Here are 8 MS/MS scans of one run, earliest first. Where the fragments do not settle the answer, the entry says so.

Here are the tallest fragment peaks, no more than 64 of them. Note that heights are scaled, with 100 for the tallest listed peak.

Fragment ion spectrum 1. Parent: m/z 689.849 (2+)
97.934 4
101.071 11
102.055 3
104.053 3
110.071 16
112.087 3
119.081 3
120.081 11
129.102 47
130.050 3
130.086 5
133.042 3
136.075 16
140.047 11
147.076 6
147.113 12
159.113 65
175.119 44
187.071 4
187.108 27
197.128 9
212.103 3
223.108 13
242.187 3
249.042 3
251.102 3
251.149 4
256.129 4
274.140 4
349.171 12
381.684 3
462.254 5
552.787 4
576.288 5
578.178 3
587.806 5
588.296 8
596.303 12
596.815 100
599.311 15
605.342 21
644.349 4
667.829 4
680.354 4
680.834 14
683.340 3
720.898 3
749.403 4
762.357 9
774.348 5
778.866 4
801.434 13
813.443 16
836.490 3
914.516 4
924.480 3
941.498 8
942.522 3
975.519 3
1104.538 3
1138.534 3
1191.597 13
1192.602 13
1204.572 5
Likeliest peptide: SVSYQTIHLSDK as its M+1 isotope, probable, 90%
PTMs: none
Fragment assignments:
97.934 4 ?
101.071 11 Q immonium
102.055 3 ?
104.053 3 ?
110.071 16 H immonium
112.087 3 ?
119.081 3 ?
120.081 11 ?
129.102 47 y1-H2O
130.050 3 ?
130.086 5 y1-NH3
133.042 3 ?
136.075 16 Y immonium
140.047 11 ?
147.076 6 ?
147.113 12 y1
159.113 65 a2
175.119 44 ?
187.071 4 ?
187.108 27 b2
197.128 9 ?
212.103 3 ?
223.108 13 ?
242.187 3 ?
249.042 3 ?
251.102 3 ?
251.149 4 ?
256.129 4 b3-H2O
274.140 4 b3
349.171 12 y3
381.684 3 ?
462.254 5 y4
552.787 4 y9^2
576.288 5 ?
578.178 3 ?
587.806 5 ?
588.296 8 ?
596.303 12 y10^2
596.815 100 ?
599.311 15 y5
605.342 21 ?
644.349 4 ?
667.829 4 ?
680.354 4 precursor-H2O^2
680.834 14 precursor-NH3^2
683.340 3 ?
720.898 3 ?
749.403 4 ?
762.357 9 b7-NH3
774.348 5 ?
778.866 4 ?
801.434 13 ?
813.443 16 y7
836.490 3 ?
914.516 4 ?
924.480 3 y8-NH3
941.498 8 y8
942.522 3 ?
975.519 3 ?
1104.538 3 ?
1138.534 3 ?
1191.597 13 y10
1192.602 13 y10 13C
1204.572 5 ?

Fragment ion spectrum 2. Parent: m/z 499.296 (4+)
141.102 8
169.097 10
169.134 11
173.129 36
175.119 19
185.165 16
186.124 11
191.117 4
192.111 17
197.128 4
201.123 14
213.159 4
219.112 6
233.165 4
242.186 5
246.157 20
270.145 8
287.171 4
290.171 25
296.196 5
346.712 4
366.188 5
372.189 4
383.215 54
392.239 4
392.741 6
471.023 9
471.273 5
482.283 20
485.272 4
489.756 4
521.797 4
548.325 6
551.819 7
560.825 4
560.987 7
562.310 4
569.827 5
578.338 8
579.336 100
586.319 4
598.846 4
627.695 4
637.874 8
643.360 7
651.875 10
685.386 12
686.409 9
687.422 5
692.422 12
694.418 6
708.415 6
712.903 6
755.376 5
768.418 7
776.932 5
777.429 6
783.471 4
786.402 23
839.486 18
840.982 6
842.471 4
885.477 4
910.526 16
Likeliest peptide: ISIKQNITK[+58.0055]AFLPVHAR, favoured, 70% or another sequence or form, outside chance, 30%
Fragment assignments:
141.102 8 ?
169.097 10 ?
169.134 11 int(PV-CO)
173.129 36 a2
175.119 19 y1
185.165 16 ?
186.124 11 ?
191.117 4 int(AF-CO)
192.111 17 y3^2
197.128 4 int(PV)
201.123 14 b2
213.159 4 ?
219.112 6 int(AF)
233.165 4 ?
242.186 5 int(IK)
246.157 20 y2
270.145 8 ?
287.171 4 ?
290.171 25 y5^2
296.196 5 b3-H2O
346.712 4 y6^2
366.188 5 y3-NH3
372.189 4 ?
383.215 54 y3
392.239 4 ?
392.741 6 ?
471.023 9 y16^4
471.273 5 y16^4 13C
482.283 20 y4
485.272 4 ?
489.756 4 ?
521.797 4 ?
548.325 6 ?
551.819 7 ?
560.825 4 ?
560.987 7 y14^3
562.310 4 y5-NH3
569.827 5 b10-NH3^2
578.338 8 b10^2
579.336 100 y5
586.319 4 ?
598.846 4 ?
627.695 4 y16^3
637.874 8 ?
643.360 7 b11-NH3^2
651.875 10 b11^2
685.386 12 ?
686.409 9 ?
687.422 5 ?
692.422 12 y6
694.418 6 ?
708.415 6 b12^2
712.903 6 y12^2
755.376 5 ?
768.418 7 y13-NH3^2
776.932 5 y13^2
777.429 6 y13^2 13C
783.471 4 ?
786.402 23 ?
839.486 18 y7
840.982 6 y14^2
842.471 4 ?
885.477 4 ?
910.526 16 y8

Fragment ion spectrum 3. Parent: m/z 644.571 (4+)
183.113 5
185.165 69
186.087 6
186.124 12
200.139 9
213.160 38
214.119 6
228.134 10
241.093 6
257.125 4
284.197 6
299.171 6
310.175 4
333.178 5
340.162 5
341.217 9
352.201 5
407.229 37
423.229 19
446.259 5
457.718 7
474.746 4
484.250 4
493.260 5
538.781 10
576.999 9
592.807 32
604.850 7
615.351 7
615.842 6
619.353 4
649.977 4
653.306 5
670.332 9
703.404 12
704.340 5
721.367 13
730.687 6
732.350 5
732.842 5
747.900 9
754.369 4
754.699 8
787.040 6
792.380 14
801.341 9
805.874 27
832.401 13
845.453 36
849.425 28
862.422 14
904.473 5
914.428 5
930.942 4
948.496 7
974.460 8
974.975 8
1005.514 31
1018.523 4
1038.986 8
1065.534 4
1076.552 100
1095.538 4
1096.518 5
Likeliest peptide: AKNALESHIFGVRDEMNSELGEK as its M+1 isotope, secure, 98%
PTMs: none
Fragment assignments:
183.113 5 b2-NH3
185.165 69 ?
186.087 6 ?
186.124 12 ?
200.139 9 b2
213.160 38 ?
214.119 6 ?
228.134 10 ?
241.093 6 ?
257.125 4 ?
284.197 6 ?
299.171 6 ?
310.175 4 ?
333.178 5 y3
340.162 5 ?
341.217 9 ?
352.201 5 ?
407.229 37 ?
423.229 19 b12^3
446.259 5 y4
457.718 7 ?
474.746 4 ?
484.250 4 ?
493.260 5 ?
538.781 10 ?
576.999 9 ?
592.807 32 ?
604.850 7 ?
615.351 7 ?
615.842 6 ?
619.353 4 ?
649.977 4 y17^3
653.306 5 ?
670.332 9 ?
703.404 12 ?
704.340 5 ?
721.367 13 ?
730.687 6 y19^3
732.350 5 y13^2
732.842 5 ?
747.900 9 ?
754.369 4 y20^3
754.699 8 y20^3 13C
787.040 6 ?
792.380 14 y21^3
801.341 9 ?
805.874 27 y14^2
832.401 13 ?
845.453 36 ?
849.425 28 ?
862.422 14 y15^2
904.473 5 ?
914.428 5 ?
930.942 4 y16^2
948.496 7 ?
974.460 8 y17^2
974.975 8 ?
1005.514 31 ?
1018.523 4 ?
1038.986 8 y18^2
1065.534 4 ?
1076.552 100 ?
1095.538 4 y19^2
1096.518 5 ?

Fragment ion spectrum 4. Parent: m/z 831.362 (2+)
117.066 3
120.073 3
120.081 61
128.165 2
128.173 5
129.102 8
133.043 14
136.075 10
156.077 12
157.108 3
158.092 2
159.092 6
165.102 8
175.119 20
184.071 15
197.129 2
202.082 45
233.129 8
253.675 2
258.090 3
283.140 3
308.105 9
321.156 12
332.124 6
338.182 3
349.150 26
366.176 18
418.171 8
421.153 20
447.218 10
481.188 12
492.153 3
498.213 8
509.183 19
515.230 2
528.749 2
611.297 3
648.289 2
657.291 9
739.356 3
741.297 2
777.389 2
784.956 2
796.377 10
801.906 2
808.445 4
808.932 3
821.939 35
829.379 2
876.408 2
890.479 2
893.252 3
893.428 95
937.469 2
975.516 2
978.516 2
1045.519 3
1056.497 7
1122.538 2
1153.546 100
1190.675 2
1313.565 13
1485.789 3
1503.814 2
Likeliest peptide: [+57.0215]-SGFC[+57.0215]PYPGGAIC[+57.0215]YR, favoured, 70% or another sequence or form, outside chance, 30%
Fragment assignments:
117.066 3 a1
120.073 3 ?
120.081 61 F immonium
128.165 2 ?
128.173 5 ?
129.102 8 ?
133.043 14 C(cam) immonium
136.075 10 Y immonium
156.077 12 ?
157.108 3 y1-H2O
158.092 2 y1-NH3
159.092 6 ?
165.102 8 ?
175.119 20 y1
184.071 15 b2-H2O
197.129 2 ?
202.082 45 b2
233.129 8 ?
253.675 2 ?
258.090 3 int(C[+57.0215]P)
283.140 3 int(PGGA)
308.105 9 int(FC[+57.0215])
321.156 12 a3
332.124 6 ?
338.182 3 y2
349.150 26 b3
366.176 18 ?
418.171 8 ?
421.153 20 int(C[+57.0215]PY)
447.218 10 y8^2
481.188 12 y3-NH3
492.153 3 ?
498.213 8 y3
509.183 19 b4
515.230 2 ?
528.749 2 y9^2
611.297 3 y4
648.289 2 ?
657.291 9 y11^2
739.356 3 y6
741.297 2 ?
777.389 2 ?
784.956 2 ?
796.377 10 y7
801.906 2 ?
808.445 4 ?
808.932 3 ?
821.939 35 ?
829.379 2 ?
876.408 2 y8-NH3
890.479 2 ?
893.252 3 ?
893.428 95 y8
937.469 2 ?
975.516 2 ?
978.516 2 ?
1045.519 3 ?
1056.497 7 y9
1122.538 2 ?
1153.546 100 y10
1190.675 2 ?
1313.565 13 y11
1485.789 3 ?
1503.814 2 ?

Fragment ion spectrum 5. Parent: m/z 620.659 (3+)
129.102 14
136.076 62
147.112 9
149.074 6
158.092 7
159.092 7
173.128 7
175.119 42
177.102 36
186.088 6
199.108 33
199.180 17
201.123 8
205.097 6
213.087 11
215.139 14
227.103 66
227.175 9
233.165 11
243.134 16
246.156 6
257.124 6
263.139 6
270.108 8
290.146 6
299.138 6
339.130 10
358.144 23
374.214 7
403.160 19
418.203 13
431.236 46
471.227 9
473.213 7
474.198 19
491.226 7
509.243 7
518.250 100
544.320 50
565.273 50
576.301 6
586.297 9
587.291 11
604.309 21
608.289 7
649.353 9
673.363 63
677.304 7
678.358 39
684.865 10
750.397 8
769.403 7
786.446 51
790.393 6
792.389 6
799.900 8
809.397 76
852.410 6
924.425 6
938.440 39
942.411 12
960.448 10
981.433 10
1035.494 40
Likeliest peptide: QQYALPDGSIIEIGQAR as its M+1 isotope, secure, 99%
PTMs: none
Fragment assignments:
129.102 14 ?
136.076 62 Y immonium
147.112 9 ?
149.074 6 ?
158.092 7 y1-NH3
159.092 7 ?
173.128 7 ?
175.119 42 y1
177.102 36 ?
186.088 6 ?
199.108 33 ?
199.180 17 ?
201.123 8 ?
205.097 6 ?
213.087 11 ?
215.139 14 ?
227.103 66 ?
227.175 9 ?
233.165 11 ?
243.134 16 ?
246.156 6 y2
257.124 6 b2
263.139 6 ?
270.108 8 int(PDG)
290.146 6 ?
299.138 6 ?
339.130 10 ?
358.144 23 ?
374.214 7 y3
403.160 19 b3-NH3
418.203 13 ?
431.236 46 y4
471.227 9 ?
473.213 7 b4-H2O
474.198 19 b4-NH3
491.226 7 b4
509.243 7 ?
518.250 100 ?
544.320 50 y5
565.273 50 ?
576.301 6 ?
586.297 9 b5-H2O
587.291 11 ?
604.309 21 b5
608.289 7 ?
649.353 9 ?
673.363 63 y6
677.304 7 ?
678.358 39 ?
684.865 10 ?
750.397 8 ?
769.403 7 ?
786.446 51 y7
790.393 6 ?
792.389 6 ?
799.900 8 ?
809.397 76 ?
852.410 6 ?
924.425 6 ?
938.440 39 ?
942.411 12 ?
960.448 10 b9
981.433 10 ?
1035.494 40 ?

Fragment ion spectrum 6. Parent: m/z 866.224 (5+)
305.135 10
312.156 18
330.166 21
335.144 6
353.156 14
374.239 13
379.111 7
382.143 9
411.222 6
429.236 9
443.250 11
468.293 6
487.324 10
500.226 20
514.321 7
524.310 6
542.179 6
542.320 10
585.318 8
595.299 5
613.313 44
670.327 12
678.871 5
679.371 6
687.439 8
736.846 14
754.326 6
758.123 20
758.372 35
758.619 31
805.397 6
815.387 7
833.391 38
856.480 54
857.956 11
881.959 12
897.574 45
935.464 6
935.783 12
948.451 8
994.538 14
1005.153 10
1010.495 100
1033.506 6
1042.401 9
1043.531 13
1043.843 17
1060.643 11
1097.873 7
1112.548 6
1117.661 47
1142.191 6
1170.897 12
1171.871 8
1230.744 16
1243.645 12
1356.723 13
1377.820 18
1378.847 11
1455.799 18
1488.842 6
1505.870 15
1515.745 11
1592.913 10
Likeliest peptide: LSELVLC[+57.0215]SMYVPQC[+57.0215]QDEHFPKPVLPC[+57.0215]RPVC[+57.0215]YQFVK as its M+3 isotope, favoured, 75% or LSELVLC[+57.0215]SMYVPQC[+57.0215]Q[+0.9840]DEHFPKPVLPC[+57.0215]RPVC[+57.0215]YQFVK as its M+2 isotope, outside chance, 5% or LSELVLC[+57.0215]SMYVPQ[+0.9840]C[+57.0215]QDEHFPKPVLPC[+57.0215]RPVC[+57.0215]YQFVK as its M+2 isotope, outside chance, 5%
Fragment assignments, taking the likeliest candidate:
305.135 10 ?
312.156 18 b3-H2O
330.166 21 b3
335.144 6 ?
353.156 14 ?
374.239 13 ?
379.111 7 int(C[+57.0215]SM)
382.143 9 int(SMY)
411.222 6 ?
429.236 9 int(SELV)
443.250 11 b4
468.293 6 ?
487.324 10 ?
500.226 20 ?
514.321 7 a5
524.310 6 b5-H2O
542.179 6 int(C[+57.0215]SMY)
542.320 10 b5
585.318 8 ?
595.299 5 ?
613.313 44 ?
670.327 12 y10-NH3^2
678.871 5 ?
679.371 6 ?
687.439 8 ?
736.846 14 ?
754.326 6 ?
758.123 20 ?
758.372 35 ?
758.619 31 ?
805.397 6 ?
815.387 7 ?
833.391 38 ?
856.480 54 ?
857.956 11 ?
881.959 12 y14^2
897.574 45 ?
935.464 6 y22^3
935.783 12 ?
948.451 8 ?
994.538 14 y16^2
1005.153 10 ?
1010.495 100 y24^3
1033.506 6 b9
1042.401 9 ?
1043.531 13 y25^3
1043.843 17 ?
1060.643 11 ?
1097.873 7 y26^3
1112.548 6 ?
1117.661 47 ?
1142.191 6 ?
1170.897 12 ?
1171.871 8 ?
1230.744 16 ?
1243.645 12 ?
1356.723 13 ?
1377.820 18 ?
1378.847 11 ?
1455.799 18 ?
1488.842 6 ?
1505.870 15 ?
1515.745 11 ?
1592.913 10 ?

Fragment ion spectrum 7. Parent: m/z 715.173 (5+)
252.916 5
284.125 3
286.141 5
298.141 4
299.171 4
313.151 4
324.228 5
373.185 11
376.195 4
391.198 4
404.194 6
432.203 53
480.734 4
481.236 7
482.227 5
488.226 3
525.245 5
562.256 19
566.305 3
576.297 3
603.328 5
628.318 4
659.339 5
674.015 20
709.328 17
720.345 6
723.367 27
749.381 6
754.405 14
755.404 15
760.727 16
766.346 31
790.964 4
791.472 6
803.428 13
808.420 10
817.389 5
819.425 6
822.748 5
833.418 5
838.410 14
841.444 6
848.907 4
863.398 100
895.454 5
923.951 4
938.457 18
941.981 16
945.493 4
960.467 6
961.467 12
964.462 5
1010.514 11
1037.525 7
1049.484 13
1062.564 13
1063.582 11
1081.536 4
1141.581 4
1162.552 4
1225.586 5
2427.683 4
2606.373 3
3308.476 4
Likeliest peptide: KLPLIFHVNWFRLDNTEHFLWPGFGENSR as its M+2 isotope, probable, 90%
PTMs: none
Fragment assignments:
252.916 5 ?
284.125 3 ?
286.141 5 ?
298.141 4 ?
299.171 4 ?
313.151 4 ?
324.228 5 int(LPL)
373.185 11 ?
376.195 4 y3
391.198 4 ?
404.194 6 ?
432.203 53 y8^2
480.734 4 ?
481.236 7 ?
482.227 5 ?
488.226 3 int(WPGF)
525.245 5 y9^2
562.256 19 y5
566.305 3 ?
576.297 3 ?
603.328 5 ?
628.318 4 ?
659.339 5 ?
674.015 20 ?
709.328 17 y6
720.345 6 ?
723.367 27 ?
749.381 6 ?
754.405 14 b18^3
755.404 15 ?
760.727 16 ?
766.346 31 y7
790.964 4 ?
791.472 6 ?
803.428 13 b19^3
808.420 10 ?
817.389 5 ?
819.425 6 ?
822.748 5 ?
833.418 5 ?
838.410 14 ?
841.444 6 ?
848.907 4 ?
863.398 100 y8
895.454 5 ?
923.951 4 ?
938.457 18 ?
941.981 16 ?
945.493 4 ?
960.467 6 ?
961.467 12 ?
964.462 5 ?
1010.514 11 ?
1037.525 7 ?
1049.484 13 y9
1062.564 13 b17^2
1063.582 11 ?
1081.536 4 ?
1141.581 4 ?
1162.552 4 y10
1225.586 5 ?
2427.683 4 ?
2606.373 3 ?
3308.476 4 ?

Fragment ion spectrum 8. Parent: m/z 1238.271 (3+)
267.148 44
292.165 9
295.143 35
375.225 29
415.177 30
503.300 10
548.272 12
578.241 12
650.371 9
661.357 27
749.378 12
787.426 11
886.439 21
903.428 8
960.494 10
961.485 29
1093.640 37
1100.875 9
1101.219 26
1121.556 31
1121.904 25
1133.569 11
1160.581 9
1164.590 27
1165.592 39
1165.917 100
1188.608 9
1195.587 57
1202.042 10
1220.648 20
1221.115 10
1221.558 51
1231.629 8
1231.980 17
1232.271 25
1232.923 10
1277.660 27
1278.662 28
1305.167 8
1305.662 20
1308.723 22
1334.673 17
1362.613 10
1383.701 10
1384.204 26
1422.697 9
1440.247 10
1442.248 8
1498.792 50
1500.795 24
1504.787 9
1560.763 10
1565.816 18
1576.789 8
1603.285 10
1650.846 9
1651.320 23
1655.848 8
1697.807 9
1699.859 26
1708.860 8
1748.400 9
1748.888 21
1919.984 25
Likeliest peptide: FFN[+0.9840]GDSYIVLNTYKEPSTENLLYDVHFWIGK as its M+2 isotope, probable, 85% or another sequence or form, outside chance, 15%
PTMs: deamidation on N3
Fragment assignments:
267.148 44 a2
292.165 9 ?
295.143 35 b2
375.225 29 ?
415.177 30 ?
503.300 10 y4
548.272 12 ?
578.241 12 ?
650.371 9 y5
661.357 27 ?
749.378 12 ?
787.426 11 y6
886.439 21 ?
903.428 8 ?
960.494 10 ?
961.485 29 ?
1093.640 37 ?
1100.875 9 ?
1101.219 26 y28^3
1121.556 31 ?
1121.904 25 ?
1133.569 11 ?
1160.581 9 ?
1164.590 27 y9
1165.592 39 y9 13C
1165.917 100 ?
1188.608 9 ?
1195.587 57 ?
1202.042 10 ?
1220.648 20 ?
1221.115 10 ?
1221.558 51 ?
1231.629 8 ?
1231.980 17 ?
1232.271 25 ?
1232.923 10 ?
1277.660 27 y10
1278.662 28 y10 13C
1305.167 8 ?
1305.662 20 ?
1308.723 22 ?
1334.673 17 ?
1362.613 10 ?
1383.701 10 y23^2
1384.204 26 y23^2 13C
1422.697 9 ?
1440.247 10 y24^2
1442.248 8 ?
1498.792 50 ?
1500.795 24 ?
1504.787 9 y12
1560.763 10 ?
1565.816 18 ?
1576.789 8 ?
1603.285 10 ?
1650.846 9 ?
1651.320 23 y28^2
1655.848 8 ?
1697.807 9 b28^2
1699.859 26 y29-H2O^2
1708.860 8 y29^2
1748.400 9 ?
1748.888 21 ?
1919.984 25 ?

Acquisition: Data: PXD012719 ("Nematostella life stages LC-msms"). organism=Nematostella vectensis. The study compares proteomes, especially toxin abundances, across life stages of the sea anemone Nematostella vectensis. Unfertilized eggs (4 replicates) were re-run separately from other stages to avoid carry-over of abundant adult toxins, and one adult female sample was re-run for comparability with the earlier dataset. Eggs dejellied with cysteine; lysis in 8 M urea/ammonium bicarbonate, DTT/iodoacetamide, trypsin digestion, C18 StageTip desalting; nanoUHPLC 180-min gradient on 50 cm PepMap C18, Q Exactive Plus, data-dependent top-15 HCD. For digestion, trypsin was used. Method used for fragmentation: HCD.